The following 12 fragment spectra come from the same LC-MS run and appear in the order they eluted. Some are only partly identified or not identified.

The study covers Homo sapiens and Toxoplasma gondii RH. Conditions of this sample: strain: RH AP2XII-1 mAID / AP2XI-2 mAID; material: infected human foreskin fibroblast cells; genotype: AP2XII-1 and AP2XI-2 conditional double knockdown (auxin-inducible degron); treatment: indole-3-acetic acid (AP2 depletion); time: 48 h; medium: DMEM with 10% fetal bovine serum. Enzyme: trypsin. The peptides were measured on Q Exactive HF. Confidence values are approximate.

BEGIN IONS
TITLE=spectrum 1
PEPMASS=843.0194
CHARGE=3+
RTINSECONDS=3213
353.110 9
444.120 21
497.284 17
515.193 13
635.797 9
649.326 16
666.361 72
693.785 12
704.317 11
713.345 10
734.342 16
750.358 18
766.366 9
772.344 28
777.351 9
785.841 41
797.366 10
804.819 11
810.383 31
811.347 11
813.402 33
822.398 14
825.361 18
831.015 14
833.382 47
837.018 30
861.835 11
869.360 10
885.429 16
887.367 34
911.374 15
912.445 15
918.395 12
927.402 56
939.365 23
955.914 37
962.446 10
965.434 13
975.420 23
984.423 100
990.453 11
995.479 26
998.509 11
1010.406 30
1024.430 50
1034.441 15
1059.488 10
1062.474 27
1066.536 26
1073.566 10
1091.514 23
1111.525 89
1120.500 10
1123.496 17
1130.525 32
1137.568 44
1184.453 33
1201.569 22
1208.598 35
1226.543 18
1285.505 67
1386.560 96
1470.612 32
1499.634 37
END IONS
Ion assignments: 497.284 (y5), 772.344 (y7), 887.367 (y8), 1024.430 (y9), 1184.453 (y10), 1285.505 (y11), 1386.560 (y12), 693.785 (y12++), 1499.634 (y13), 785.841 (y14++), 927.402 (y17++), 955.914 (y18++), 984.423 (y19++), 1062.474 (y21++), 869.360 (y8-H2O), 918.395 (y17-H2O++), 975.420 (y19-H2O++), 444.120 (b4-NH3), 939.365 (b10-H2O), 1010.406 (b11-H2O), 1123.496 (b12-H2O), 837.018 (prec-H2O+++)
Candidate peptides:
- QC[Carbamidomethyl]N[Deamidated]GVGGPADALTTC[Carbamidomethyl]HDC[Carbamidomethyl]DGHGVK	0.85
- Q[Deamidated]C[Carbamidomethyl]NGVGGPADALTTC[Carbamidomethyl]HDC[Carbamidomethyl]DGHGVK	0.05
Chemical formula: C99H155N33O39S3 | Calculated monoisotopic mass: 2526.0322 Da | Matched intensity: 48% | Neutral mass: 2526.036 Da

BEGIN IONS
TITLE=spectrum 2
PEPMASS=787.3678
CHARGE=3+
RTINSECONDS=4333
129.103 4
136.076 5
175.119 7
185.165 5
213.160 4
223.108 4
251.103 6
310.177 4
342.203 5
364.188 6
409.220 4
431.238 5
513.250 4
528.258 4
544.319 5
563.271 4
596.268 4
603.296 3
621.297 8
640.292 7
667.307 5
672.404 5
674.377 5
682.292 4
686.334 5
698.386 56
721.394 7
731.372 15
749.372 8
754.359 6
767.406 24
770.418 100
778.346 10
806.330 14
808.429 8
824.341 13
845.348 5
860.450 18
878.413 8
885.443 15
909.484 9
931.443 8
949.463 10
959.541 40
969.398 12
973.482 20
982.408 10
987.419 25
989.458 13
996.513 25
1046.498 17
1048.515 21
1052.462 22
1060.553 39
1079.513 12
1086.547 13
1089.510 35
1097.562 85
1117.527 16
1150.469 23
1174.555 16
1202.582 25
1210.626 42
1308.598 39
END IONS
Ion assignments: 674.377 (y7), 860.450 (y9), 1046.498 (y11), 1117.527 (y12), 129.103 (y1-H2O)
Candidate peptides:
- GGDAGQMLEEPGVAGEGEGAAQVTK picked at isotope +2	0.45
- GGDAGQ[Deamidated]MLEEPGVAGEGEGAAQVTK picked at isotope +1	0.10
- anything else	0.45
The extra dalton could be deamidation or an isotope peak.
Neutral mass: 2359.082 Da (M+2 peak)

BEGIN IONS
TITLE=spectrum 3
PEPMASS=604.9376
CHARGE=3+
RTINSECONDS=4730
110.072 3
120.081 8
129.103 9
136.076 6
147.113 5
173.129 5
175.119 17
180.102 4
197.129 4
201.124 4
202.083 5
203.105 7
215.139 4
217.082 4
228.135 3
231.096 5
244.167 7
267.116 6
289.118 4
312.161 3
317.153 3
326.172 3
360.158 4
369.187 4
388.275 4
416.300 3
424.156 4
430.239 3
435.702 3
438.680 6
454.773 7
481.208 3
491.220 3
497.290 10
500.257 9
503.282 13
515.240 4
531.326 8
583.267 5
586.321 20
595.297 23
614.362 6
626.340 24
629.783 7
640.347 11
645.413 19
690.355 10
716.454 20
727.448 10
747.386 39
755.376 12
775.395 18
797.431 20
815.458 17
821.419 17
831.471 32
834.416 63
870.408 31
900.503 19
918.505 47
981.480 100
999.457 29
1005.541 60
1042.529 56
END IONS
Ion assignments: 175.119 (y1), 497.290 (y4), 626.340 (y5), 755.376 (y6), 870.408 (y7), 435.702 (y7++), 999.457 (y8), 424.156 (b3), 369.187 (y6-H2O++), 491.220 (y8-H2O++), 360.158 (b3-CH4SO), 267.116 (a2), 583.267 (prec-CH4SO+++), 110.072 (imm H), 120.081 (imm F)
Candidate peptides:
- M[Oxidation]FEIEFEDEEGHKR picked at isotope +1	0.99
Chemical formula: C78H114N20O28S | Calculated monoisotopic mass: 1810.7832 Da | Matched intensity: 18% | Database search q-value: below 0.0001 | Neutral mass: 1811.791 Da (M+1 peak)

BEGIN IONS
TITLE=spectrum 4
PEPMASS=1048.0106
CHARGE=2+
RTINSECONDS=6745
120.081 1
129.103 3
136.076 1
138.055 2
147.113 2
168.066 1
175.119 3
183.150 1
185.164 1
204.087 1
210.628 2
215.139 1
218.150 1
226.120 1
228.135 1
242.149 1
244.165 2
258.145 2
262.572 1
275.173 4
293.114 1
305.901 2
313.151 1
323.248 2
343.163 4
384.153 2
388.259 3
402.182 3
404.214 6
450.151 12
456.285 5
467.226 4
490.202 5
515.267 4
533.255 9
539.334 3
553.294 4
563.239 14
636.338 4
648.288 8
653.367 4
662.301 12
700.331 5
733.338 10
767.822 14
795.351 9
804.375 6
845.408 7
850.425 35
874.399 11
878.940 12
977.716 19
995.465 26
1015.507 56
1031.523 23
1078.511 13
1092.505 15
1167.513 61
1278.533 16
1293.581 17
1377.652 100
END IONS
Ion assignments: 147.113 (y1), 218.150 (y2), 275.173 (y3), 404.214 (y4), 533.255 (y5), 648.288 (y6), 795.351 (y7), 995.465 (y9), 1167.513 (y11), 1377.652 (y13), 456.285 (b4), 129.103 (y1-H2O), 258.145 (y3-NH3), 323.248 (b3-H2O), 553.294 (b5-NH3), 700.331 (b6-NH3), 1015.507 (prec-CH4SO++), 343.163 (internal-LDN), 120.081 (imm F)
Candidate peptides:
- KVLDNM[Oxidation]PIGDSLFDEEGAK picked at isotope +1	0.98
Chemical formula: C90H144N22O33S | Calculated monoisotopic mass: 2092.9987 Da | Matched intensity: 51% | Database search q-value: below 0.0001 | Neutral mass: 2094.007 Da (M+1 peak)

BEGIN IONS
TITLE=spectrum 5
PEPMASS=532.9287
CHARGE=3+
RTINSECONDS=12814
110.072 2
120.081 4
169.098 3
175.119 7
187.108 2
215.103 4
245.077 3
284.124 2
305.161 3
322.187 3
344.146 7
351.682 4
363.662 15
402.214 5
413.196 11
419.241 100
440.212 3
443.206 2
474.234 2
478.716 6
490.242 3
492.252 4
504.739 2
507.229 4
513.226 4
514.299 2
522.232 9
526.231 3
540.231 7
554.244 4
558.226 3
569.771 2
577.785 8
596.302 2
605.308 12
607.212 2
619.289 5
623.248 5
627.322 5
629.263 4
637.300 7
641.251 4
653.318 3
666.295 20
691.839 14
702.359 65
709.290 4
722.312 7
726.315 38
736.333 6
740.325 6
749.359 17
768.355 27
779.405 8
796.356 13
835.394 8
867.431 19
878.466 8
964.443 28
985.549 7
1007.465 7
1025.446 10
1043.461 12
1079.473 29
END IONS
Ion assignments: no assignments
Candidate peptides: no confident match
Neutral mass: 1595.764 Da

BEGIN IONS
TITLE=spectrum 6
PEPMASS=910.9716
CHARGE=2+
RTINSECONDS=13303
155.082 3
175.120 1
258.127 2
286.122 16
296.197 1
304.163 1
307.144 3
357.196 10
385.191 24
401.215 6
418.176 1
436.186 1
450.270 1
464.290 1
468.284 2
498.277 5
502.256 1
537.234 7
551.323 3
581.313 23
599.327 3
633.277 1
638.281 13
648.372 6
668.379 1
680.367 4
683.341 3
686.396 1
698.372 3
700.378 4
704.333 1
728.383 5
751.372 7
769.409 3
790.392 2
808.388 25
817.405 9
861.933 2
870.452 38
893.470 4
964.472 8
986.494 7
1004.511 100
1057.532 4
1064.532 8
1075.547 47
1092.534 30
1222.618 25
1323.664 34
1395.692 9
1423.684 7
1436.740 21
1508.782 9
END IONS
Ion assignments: 307.144 (y2), 436.186 (y3), 537.234 (y4), 638.281 (y5), 751.372 (y6), 808.388 (y7), 1004.511 (y9), 1075.547 (y10), 1222.618 (y11), 1323.664 (y12), 1436.740 (y13), 155.082 (b2), 286.122 (b3), 385.191 (b4), 498.277 (b5), 599.327 (b6), 418.176 (y3-H2O), 986.494 (y9-H2O), 1057.532 (y10-H2O), 581.313 (b6-H2O), 728.383 (b7-H2O), 258.127 (a3), 357.196 (a4), 468.284 (internal-PVGLT)
Candidate peptides:
- [Delta:H(2)C(2)]-AGMVLTFAPVGLTTEC[Carbamidomethyl]K	0.85
- anything else	0.15
Calculated monoisotopic mass: 1819.9212 Da | Matched intensity: 70% | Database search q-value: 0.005 | Neutral mass: 1819.929 Da

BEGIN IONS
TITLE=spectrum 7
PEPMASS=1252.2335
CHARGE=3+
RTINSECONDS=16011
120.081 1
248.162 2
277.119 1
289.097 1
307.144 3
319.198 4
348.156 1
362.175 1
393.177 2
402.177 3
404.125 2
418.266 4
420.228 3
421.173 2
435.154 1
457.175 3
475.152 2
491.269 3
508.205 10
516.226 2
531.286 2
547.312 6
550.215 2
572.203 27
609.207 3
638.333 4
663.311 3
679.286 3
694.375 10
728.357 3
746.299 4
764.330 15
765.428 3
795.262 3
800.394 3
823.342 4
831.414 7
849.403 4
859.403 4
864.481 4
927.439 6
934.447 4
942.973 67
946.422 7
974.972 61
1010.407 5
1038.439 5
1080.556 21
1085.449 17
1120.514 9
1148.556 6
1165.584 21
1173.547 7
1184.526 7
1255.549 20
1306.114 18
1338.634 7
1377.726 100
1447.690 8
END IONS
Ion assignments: 307.144 (y2), 420.228 (y3), 491.269 (y4), 638.333 (y5), 1165.584 (y10), 1306.114 (y23++), 609.207 (b6), 1010.407 (b9), 1148.556 (y10-NH3), 120.081 (imm F)
Candidate peptides:
- ADGSYDC[Carbamidomethyl]QLMPAEEGPIHDVQWSPSTLEFALC[Carbamidomethyl]K picked at isotope +3	0.90
Chemical formula: C163H243N41O55S3 | Calculated monoisotopic mass: 3750.6640 Da | Matched intensity: 12% | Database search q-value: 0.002 | Neutral mass: 3753.679 Da (M+3 peak)

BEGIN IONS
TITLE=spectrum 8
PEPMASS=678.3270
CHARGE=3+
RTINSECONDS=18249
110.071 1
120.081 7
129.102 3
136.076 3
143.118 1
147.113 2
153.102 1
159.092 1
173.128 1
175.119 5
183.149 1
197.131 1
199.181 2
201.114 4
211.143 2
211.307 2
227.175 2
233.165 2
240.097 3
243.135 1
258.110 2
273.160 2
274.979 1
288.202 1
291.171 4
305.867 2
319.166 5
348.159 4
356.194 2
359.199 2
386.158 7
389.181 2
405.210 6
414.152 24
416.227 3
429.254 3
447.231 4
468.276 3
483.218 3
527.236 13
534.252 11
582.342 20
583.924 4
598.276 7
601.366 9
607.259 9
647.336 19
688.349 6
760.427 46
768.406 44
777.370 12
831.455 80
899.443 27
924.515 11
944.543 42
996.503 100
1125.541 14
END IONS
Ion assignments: 175.119 (y1), 288.202 (y2), 582.342 (y4), 768.406 (y6), 899.443 (y7), 996.503 (y8), 348.159 (b3), 447.231 (b4), 607.259 (b5), 777.370 (b7), 120.081 (imm F)
Candidate peptides:
- M[Oxidation]SIVC[Carbamidomethyl]IGMGAPMADFFIR picked at isotope +1	0.99
Chemical formula: C89H142N22O24S4 | Calculated monoisotopic mass: 2030.9450 Da | Matched intensity: 39% | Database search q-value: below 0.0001 | Neutral mass: 2031.959 Da (M+1 peak)

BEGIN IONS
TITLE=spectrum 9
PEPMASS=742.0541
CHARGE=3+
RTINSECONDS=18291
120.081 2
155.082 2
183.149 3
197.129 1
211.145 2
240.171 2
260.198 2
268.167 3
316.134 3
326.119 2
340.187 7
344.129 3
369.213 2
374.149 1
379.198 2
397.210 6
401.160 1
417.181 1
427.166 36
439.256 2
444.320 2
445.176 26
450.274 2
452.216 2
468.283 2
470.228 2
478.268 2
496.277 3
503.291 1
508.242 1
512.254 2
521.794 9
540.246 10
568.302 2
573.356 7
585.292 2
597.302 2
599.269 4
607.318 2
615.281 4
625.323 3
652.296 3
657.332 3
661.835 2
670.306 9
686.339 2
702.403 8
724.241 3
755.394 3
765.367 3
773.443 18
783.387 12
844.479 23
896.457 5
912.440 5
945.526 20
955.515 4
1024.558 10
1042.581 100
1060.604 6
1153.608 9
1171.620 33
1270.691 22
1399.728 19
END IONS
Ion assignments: 260.198 (y2), 444.320 (y4), 573.356 (y5), 702.403 (y6), 773.443 (y7), 844.479 (y8), 945.526 (y9), 1042.581 (y10), 521.794 (y10++), 1171.620 (y11), 1270.691 (y12), 1399.728 (y13), 344.129 (b3), 445.176 (b4), 615.281 (b6), 1024.558 (y10-H2O), 1153.608 (y11-H2O), 326.119 (b3-H2O), 427.166 (b4-H2O), 540.246 (b5-H2O), 316.134 (a3), 417.181 (a4), 155.082 (internal-GP), 183.149 (internal-PI-CO), 211.145 (internal-PI), 268.167 (internal-LGP), 340.187 (internal-PIE), 369.213 (internal-TLGP), 397.210 (internal-GPIE), 439.256 (internal-PIEV), 470.228 (internal-PTAAE), 568.302 (internal-PIEVE), 599.269 (internal-PTAAEE)
Candidate peptides:
- C[Pyro-carbamidomethyl]SITLGPIEVEPTAAEEALLK	0.70
- anything else	0.30
Neutral mass: 2223.140 Da

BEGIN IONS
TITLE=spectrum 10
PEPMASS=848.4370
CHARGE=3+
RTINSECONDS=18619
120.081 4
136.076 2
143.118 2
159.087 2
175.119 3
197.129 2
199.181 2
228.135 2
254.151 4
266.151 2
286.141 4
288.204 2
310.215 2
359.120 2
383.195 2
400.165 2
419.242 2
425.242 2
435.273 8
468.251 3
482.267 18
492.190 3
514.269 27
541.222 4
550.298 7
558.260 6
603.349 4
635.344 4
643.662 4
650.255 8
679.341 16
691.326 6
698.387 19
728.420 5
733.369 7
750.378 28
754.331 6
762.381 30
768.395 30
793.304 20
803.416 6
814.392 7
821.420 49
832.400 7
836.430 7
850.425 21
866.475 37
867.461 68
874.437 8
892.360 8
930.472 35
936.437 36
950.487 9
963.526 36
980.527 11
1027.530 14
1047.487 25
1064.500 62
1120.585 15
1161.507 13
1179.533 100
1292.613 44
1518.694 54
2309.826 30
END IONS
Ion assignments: 175.119 (y1), 288.204 (y2), 435.273 (y3), 550.298 (y4), 679.341 (y5), 750.378 (y6), 821.420 (y7), 936.437 (y8), 1064.500 (y9), 1179.533 (y10), 1292.613 (y11), 558.260 (b6), 768.395 (b8), 867.461 (b9), 1047.487 (y9-NH3), 1161.507 (y10-H2O), 541.222 (b6-NH3), 850.425 (b9-NH3), 963.526 (b10-NH3), 310.215 (internal-PLV), 359.120 (internal-DQD), 120.081 (imm F)
Candidate peptides:
- VN[Deamidated]SANAPLVIGTLIDQDAAEDFIR	0.70
- VNSAN[Deamidated]APLVIGTLIDQDAAEDFIR	0.25
The site of the modification is ambiguous.
Neutral mass: 2542.289 Da

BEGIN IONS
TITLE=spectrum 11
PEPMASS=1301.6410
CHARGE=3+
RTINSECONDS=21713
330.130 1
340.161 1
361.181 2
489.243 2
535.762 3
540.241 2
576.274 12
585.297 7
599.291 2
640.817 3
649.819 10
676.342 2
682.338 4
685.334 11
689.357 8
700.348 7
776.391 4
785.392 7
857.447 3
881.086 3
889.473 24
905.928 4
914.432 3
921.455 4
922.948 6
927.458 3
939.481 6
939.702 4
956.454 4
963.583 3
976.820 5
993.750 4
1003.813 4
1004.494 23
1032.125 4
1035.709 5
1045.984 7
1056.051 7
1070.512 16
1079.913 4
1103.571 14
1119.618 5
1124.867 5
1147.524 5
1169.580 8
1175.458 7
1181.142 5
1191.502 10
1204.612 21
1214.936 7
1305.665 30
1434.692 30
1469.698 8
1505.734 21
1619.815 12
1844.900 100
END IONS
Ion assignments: 361.181 (y3), 489.243 (y4), 576.274 (y5), 689.357 (y6), 889.473 (y8), 1004.494 (y9), 1103.571 (y10), 1204.612 (y11), 1305.665 (y12), 1434.692 (y13), 1505.734 (y14), 1619.815 (y15), 1844.900 (y17), 922.948 (y17++), 1214.936 (y34+++), 330.130 (b3), 700.348 (b6), 939.481 (b9), 1070.512 (b10), 535.762 (b10++), 1169.580 (b11), 585.297 (b11++), 649.819 (b12++), 685.334 (b13++), 914.432 (y17-NH3++), 682.338 (b6-H2O), 921.455 (b9-H2O), 640.817 (b12-H2O++), 676.342 (b13-H2O++), 927.458 (b18-NH3++), 340.161 (internal-PQN), 540.241 (internal-PQNAE)
Candidate peptides:
- EEALKEPAAMVEAVMATVWPQNAETTVDSLLSQGER picked at isotope +2	0.99
Chemical formula: C167H270N44O59S2 | Calculated monoisotopic mass: 3899.8921 Da | Matched intensity: 77% | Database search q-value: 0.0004 | Neutral mass: 3901.901 Da (M+2 peak)

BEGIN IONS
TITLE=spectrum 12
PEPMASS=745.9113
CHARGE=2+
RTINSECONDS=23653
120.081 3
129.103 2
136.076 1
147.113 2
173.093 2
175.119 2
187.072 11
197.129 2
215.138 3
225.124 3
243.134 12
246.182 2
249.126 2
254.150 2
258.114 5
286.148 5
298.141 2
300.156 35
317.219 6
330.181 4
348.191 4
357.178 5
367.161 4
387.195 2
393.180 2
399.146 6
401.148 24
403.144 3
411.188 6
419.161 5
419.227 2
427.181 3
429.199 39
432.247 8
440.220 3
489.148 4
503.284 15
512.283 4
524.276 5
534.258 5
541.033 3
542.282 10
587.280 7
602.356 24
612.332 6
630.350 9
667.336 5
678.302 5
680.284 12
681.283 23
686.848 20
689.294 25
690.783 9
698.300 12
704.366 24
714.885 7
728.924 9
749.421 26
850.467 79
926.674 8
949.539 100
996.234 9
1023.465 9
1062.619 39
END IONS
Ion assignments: 147.113 (y1), 246.182 (y2), 317.219 (y3), 432.247 (y4), 503.284 (y5), 602.356 (y6), 749.421 (y7), 850.467 (y8), 949.539 (y9), 1062.619 (y10), 243.134 (b2), 300.156 (b3), 429.199 (b4), 542.282 (b5), 129.103 (y1-H2O), 225.124 (b2-H2O), 411.188 (b4-H2O), 524.276 (b5-H2O), 215.138 (a2), 187.072 (internal-GE), 249.126 (internal-TF), 330.181 (internal-VTF-H2O), 348.191 (internal-VTF), 357.178 (internal-VADA), 419.227 (internal-TFVA), 120.081 (imm F)
Candidate peptides:
- [Formyl]-TLGEIVTFVADAVK	0.85
- anything else	0.15
Chemical formula: C68H111N15O22 | Calculated monoisotopic mass: 1489.8028 Da | Matched intensity: 61% | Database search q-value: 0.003 | Neutral mass: 1489.808 Da